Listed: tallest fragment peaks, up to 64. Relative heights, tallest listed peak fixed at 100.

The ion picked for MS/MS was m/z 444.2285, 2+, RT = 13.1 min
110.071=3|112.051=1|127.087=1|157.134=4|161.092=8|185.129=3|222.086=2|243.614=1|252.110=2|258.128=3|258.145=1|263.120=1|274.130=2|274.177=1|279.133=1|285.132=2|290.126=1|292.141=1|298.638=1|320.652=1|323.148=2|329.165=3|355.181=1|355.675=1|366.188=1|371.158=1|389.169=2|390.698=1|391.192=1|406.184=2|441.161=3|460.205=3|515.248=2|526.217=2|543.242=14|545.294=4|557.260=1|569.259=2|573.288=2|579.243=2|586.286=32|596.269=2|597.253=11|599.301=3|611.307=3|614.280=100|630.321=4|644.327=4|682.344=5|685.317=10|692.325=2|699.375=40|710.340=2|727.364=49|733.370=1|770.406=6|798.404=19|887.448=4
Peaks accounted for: y2 +AA 161.092, y3 +I 274.177, y7 733.370, b3 +GPH 292.141, b4 +N 406.184, b5 +H 543.242, b6 +A 614.280, b7 +I 727.364, b8 +A 798.404, b3-H2O 274.130, b5-NH3 526.217, b5-H2O^2 263.120, b6-H2O 596.269, b6-NH3 597.253, b6-H2O^2 298.638, b7-NH3 710.340, b7-H2O^2 355.181, b7-NH3^2 355.675, b8-H2O^2 390.698, b8-NH3^2 391.192, a2 127.087, a5 515.248, a6 586.286, a8 770.406, parent 887.448, int AI-CO 157.134, int AI 185.129, int HN 252.110, int NHA 323.148, int HNH 389.169, int HNHA 460.205, int PHNHA 557.260, imm H 110.071
Candidates:
1) GPHNHAIAA | near certain, 99%
Calculated monoisotopic mass: 886.4409 Da; Precursor error: +1.7 ppm; Bonds covered: 7 of 8; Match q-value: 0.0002; Measured neutral mass: 886.442 Da

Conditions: Origin (species): Homo sapiens. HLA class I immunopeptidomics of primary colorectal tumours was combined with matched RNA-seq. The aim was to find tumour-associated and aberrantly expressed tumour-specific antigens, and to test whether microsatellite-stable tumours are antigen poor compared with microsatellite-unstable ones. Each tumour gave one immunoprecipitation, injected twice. Experimental condition: material: primary tumor tissue (large intestine); clinical group: mucinous adenocarcinoma; extract: HLA class I peptides (W6/32 immunoprecipitation). Prep note: protease digestion skipped. Mass spectrometer: Orbitrap Ascend.